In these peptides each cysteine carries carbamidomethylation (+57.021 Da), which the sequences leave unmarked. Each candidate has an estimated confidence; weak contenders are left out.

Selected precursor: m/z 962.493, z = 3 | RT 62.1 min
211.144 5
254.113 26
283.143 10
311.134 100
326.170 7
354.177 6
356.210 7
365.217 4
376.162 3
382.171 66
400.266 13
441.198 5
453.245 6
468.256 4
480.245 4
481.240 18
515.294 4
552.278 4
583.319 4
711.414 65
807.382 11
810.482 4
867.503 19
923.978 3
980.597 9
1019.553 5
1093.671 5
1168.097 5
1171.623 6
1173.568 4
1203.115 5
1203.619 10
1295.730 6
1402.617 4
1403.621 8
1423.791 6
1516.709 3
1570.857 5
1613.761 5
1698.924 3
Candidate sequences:
* VD(-18.01)GGAVANNFLM(+15.99)QFQSDILGVPVDRPK (85%)
* anything else (15%)
From protein: Glycerol kinase (glpK, F4LVR2) | Protein positions: 406-432 | Organism: Tepidanaerobacter acetatoxydans | Precursor neutral mass: 2884.457 Da
Peak labels:
* 400.266 = y3
* 515.294 = y4
* 711.414 = y6
* 356.210 = y6^2
* 810.482 = y7
* 867.503 = y8
* 1093.671 = y10
* 1295.730 = y12
* 1423.791 = y13
* 1570.857 = y14
* 1698.924 = y15
* 1203.115 = y21^2
* 254.113 = b3
* 311.134 = b4
* 382.171 = b5
* 481.240 = b6
* 552.278 = b7
* 1613.761 = b16-CH4SO
* 354.177 = a5
* 453.245 = a6
* 376.162 = internal-NNF
* 468.256 = internal-PVDR
* 1203.619 = y21^2 M+1

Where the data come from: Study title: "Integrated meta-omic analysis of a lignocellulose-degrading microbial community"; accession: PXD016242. The sample: organism: SEM1b microbial consortium (Ruminiclostridium thermocellum, Coprothermobacter proteolyticus, Methanothermobacter thermautotrophicus and others); material: cells from culture; medium: spruce cellulose medium; time: 18 h. Protease for the digest: trypsin. Instrument: Q Exactive, HCD.